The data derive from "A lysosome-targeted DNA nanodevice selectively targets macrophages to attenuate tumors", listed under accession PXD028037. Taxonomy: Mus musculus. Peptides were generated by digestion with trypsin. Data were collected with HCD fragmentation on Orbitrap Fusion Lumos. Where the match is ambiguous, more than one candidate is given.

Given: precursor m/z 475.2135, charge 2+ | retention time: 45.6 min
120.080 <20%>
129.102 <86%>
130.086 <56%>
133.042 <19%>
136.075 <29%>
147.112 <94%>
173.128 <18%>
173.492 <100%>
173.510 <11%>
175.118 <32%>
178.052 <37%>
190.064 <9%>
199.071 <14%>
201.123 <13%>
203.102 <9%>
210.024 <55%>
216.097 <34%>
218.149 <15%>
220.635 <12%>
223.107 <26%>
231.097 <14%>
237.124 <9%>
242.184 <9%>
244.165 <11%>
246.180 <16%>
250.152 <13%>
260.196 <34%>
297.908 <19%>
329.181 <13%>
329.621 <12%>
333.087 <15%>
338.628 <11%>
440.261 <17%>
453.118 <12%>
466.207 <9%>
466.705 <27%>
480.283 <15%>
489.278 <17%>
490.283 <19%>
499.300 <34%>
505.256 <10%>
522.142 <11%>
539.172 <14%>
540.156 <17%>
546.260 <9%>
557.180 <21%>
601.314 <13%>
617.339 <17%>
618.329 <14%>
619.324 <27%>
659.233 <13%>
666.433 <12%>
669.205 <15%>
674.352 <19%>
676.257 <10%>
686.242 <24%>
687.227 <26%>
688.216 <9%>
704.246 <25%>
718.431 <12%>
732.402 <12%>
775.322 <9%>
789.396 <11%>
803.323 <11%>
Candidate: C(cam)GDHSFVK
Estimated probability: 99%
Calculated mass: 948.4124 Da
Matched intensity: 37%
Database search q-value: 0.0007
Neutral mass: 948.412 Da
Matched peaks: {"147.112": "y1", "246.180": "y2", "480.283": "y4", "617.339": "y5", "789.396": "y7", "333.087": "b3", "557.180": "b5", "704.246": "b6", "803.323": "b7", "129.102": "y1-H2O", "130.086": "y1-NH3", "539.172": "b5-H2O", "686.242": "b6-H2O", "133.042": "a1", "190.064": "a2", "676.257": "a6", "775.322": "a7", "466.207": "precursor-H2O²⁺", "466.705": "precursor-NH3²⁺", "120.080": "immonium F"}